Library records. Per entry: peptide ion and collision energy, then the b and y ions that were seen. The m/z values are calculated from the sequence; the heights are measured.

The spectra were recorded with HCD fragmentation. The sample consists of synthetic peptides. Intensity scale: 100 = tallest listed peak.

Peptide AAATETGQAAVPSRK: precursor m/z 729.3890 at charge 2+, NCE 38
BEGIN PEAKS
m=143.081;h=32.0 b2
m=147.113;h=1.0 y1
m=214.119;h=17.0 b3
m=303.214;h=2.0 y2
m=315.166;h=8.0 b4
m=390.246;h=2.0 y3
m=444.209;h=4.0 b5
m=487.299;h=100.0 y4
m=507.788;h=2.0 y10(2+)
m=545.257;h=2.0 b6
m=586.367;h=21.0 y5
m=602.278;h=2.0 b7
m=657.404;h=32.0 y6
m=728.441;h=41.0 y7
m=730.337;h=3.0 b8
m=801.374;h=4.0 b9
m=856.500;h=16.0 y8
m=872.411;h=2.0 b10
m=913.521;h=56.0 y9
m=1014.569;h=56.0 y10
m=1143.612;h=27.0 y11
m=1244.659;h=13.0 y12
m=1315.696;h=7.0 y13
END PEAKS

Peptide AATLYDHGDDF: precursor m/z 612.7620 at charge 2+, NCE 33
BEGIN PEAKS
m=143.081;h=45.0 b2
m=166.086;h=34.0 y1
m=244.129;h=44.0 b3
m=281.113;h=14.0 y2
m=357.213;h=3.0 b4
m=453.162;h=2.0 y4
m=491.201;h=4.0 y8(2+)
m=590.221;h=45.0 y5
m=705.247;h=30.0 y6
m=868.311;h=100.0 y7
m=944.411;h=5.0 b9
m=981.395;h=39.0 y8
m=1059.438;h=8.0 b10
m=1082.443;h=36.0 y9
m=1153.480;h=5.0 y10
END PEAKS

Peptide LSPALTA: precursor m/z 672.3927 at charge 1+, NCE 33
BEGIN PEAKS
m=191.103;h=13.2 y2
m=201.123;h=8.8 b2
m=298.176;h=6.6 b3
m=304.187;h=16.5 y3
m=369.213;h=75.8 b4
m=472.277;h=100.0 y5
m=482.297;h=27.5 b5
m=559.309;h=4.4 y6
m=583.345;h=6.6 b6
END PEAKS

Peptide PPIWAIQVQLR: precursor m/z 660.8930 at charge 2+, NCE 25
BEGIN PEAKS
m=175.119;h=10.0 y1
m=195.113;h=8.0 b2
m=288.203;h=4.0 y2
m=308.197;h=28.0 b3
m=416.262;h=6.0 y3
m=494.276;h=22.0 b4
m=507.298;h=8.0 y8(2+)
m=515.330;h=13.0 y4
m=563.840;h=7.0 y9(2+)
m=565.313;h=19.0 b5
m=612.367;h=100.0 y10(2+)
m=643.389;h=32.0 y5
m=678.397;h=15.0 b6
m=756.473;h=31.0 y6
m=806.456;h=8.0 b7
m=827.510;h=52.0 y7
m=905.524;h=7.0 b8
m=1013.589;h=80.0 y8
m=1033.583;h=3.0 b9
m=1126.673;h=29.0 y9
m=1146.667;h=6.0 b10
m=1223.726;h=23.0 y10
END PEAKS

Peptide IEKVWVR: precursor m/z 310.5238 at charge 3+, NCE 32
BEGIN PEAKS
m=175.119;h=59.0 y1
m=274.187;h=30.0 y2
m=344.219;h=4.0 y5(2+)
m=460.267;h=91.0 y3
m=559.335;h=100.0 y4
m=687.430;h=5.0 y5
END PEAKS

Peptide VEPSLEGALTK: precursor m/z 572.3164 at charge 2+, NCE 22
BEGIN PEAKS
m=229.118;h=18.0 b2
m=458.261;h=100.0 y9(2+)
m=522.782;h=1.0 y10(2+)
m=618.346;h=1.0 y6
m=915.515;h=24.0 y9
END PEAKS

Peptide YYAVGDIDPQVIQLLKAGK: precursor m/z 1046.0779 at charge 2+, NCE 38
BEGIN PEAKS
m=147.113;h=3.0 y1
m=204.134;h=8.0 y2
m=275.171;h=18.0 y3
m=327.134;h=100.0 b2
m=398.171;h=62.0 b3
m=403.266;h=20.0 y4
m=497.239;h=4.0 b4
m=516.350;h=12.0 y5
m=597.882;h=5.0 y11(2+)
m=629.434;h=10.0 y6
m=669.288;h=2.0 b6
m=757.493;h=9.0 y7
m=782.372;h=1.0 b7
m=870.577;h=10.0 y8
m=897.399;h=1.0 b8
m=969.646;h=5.0 y9
m=1194.757;h=28.0 y11
m=1309.784;h=5.0 y12
m=1422.868;h=2.0 y13
m=1594.916;h=3.0 y15
END PEAKS

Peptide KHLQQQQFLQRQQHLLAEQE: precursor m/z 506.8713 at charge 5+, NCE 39
BEGIN PEAKS
m=127.087;h=7.0 b3(3+)
m=148.060;h=100.0 y1
m=254.156;h=4.2 b4(2+)
m=266.161;h=29.6 b2
m=318.185;h=11.3 b5(2+)
m=379.245;h=19.7 b3
m=382.214;h=21.1 b6(2+)
m=446.243;h=12.7 b7(2+)
m=479.269;h=5.6 b11(3+)
m=507.304;h=33.8 b4
m=519.778;h=9.9 b8(2+)
m=521.955;h=7.0 b12(3+)
m=547.290;h=5.6 y13(3+)
m=564.641;h=5.6 b13(3+)
m=589.976;h=16.9 y14(3+)
m=610.327;h=32.4 b14(3+)
m=635.362;h=12.7 b5
m=640.349;h=7.0 b10(2+)
m=648.022;h=7.0 b15(3+)
m=702.367;h=5.6 y6
m=763.421;h=15.5 b6
m=782.429;h=39.4 b12(2+)
m=839.426;h=7.0 y7
m=846.458;h=77.5 b13(2+)
m=884.460;h=7.0 y14(2+)
m=891.480;h=7.0 b7
m=914.987;h=28.2 b14(2+)
m=1038.548;h=5.6 b8
m=1151.632;h=4.2 b9
END PEAKS

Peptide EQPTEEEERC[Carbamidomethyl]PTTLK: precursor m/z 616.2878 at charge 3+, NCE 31
BEGIN PEAKS
m=147.113;h=11.0 y1
m=258.108;h=10.0 b2
m=260.197;h=6.0 y2
m=361.245;h=3.0 y3
m=502.763;h=3.0 y8(2+)
m=559.345;h=4.0 y5
m=567.285;h=6.0 y9(2+)
m=631.806;h=7.0 y10(2+)
m=696.327;h=16.0 y11(2+)
m=719.376;h=1.0 y6
m=746.851;h=25.0 y12(2+)
m=795.377;h=100.0 y13(2+)
m=875.477;h=2.0 y7
m=1004.519;h=2.0 y8
m=1391.647;h=2.0 y11
END PEAKS

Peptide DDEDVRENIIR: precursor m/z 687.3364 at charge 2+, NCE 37
BEGIN PEAKS
m=175.119;h=35.0 y1
m=231.061;h=13.0 b2
m=288.203;h=5.0 y2
m=360.104;h=6.0 b3
m=400.741;h=3.0 y6(2+)
m=401.287;h=3.0 y3
m=450.275;h=100.0 y7(2+)
m=475.131;h=7.0 b4
m=507.788;h=7.0 y8(2+)
m=515.330;h=9.0 y4
m=572.309;h=24.0 y9(2+)
m=629.823;h=19.0 y10(2+)
m=644.373;h=15.0 y5
m=730.300;h=2.0 b6
m=859.343;h=3.0 b7
m=973.386;h=14.0 b8
m=1086.470;h=8.0 b9
m=1199.554;h=3.0 b10
END PEAKS

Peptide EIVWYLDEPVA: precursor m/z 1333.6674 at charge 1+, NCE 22
BEGIN PEAKS
m=286.176;h=9.0 y3
m=342.202;h=5.0 b3
m=415.219;h=5.0 y4
m=528.282;h=12.0 b4
m=643.330;h=11.0 y6
m=691.345;h=31.0 b5
m=804.429;h=26.0 b6
m=806.393;h=21.0 y7
m=919.456;h=25.0 b7
m=992.472;h=13.0 y8
m=1048.499;h=100.0 b8
m=1091.541;h=3.0 y9
m=1145.551;h=6.0 b9
m=1244.620;h=12.0 b10
END PEAKS

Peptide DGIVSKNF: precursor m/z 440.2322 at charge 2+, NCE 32
BEGIN PEAKS
m=166.086;h=34.0 y1
m=173.056;h=21.0 b2
m=280.129;h=42.0 y2
m=286.140;h=67.0 b3
m=297.666;h=3.0 y5(2+)
m=354.208;h=1.0 y6(2+)
m=385.208;h=7.0 b4
m=408.224;h=52.0 y3
m=472.240;h=6.0 b5
m=495.256;h=96.0 y4
m=594.325;h=100.0 y5
m=707.409;h=3.0 y6
m=714.378;h=8.0 b7
END PEAKS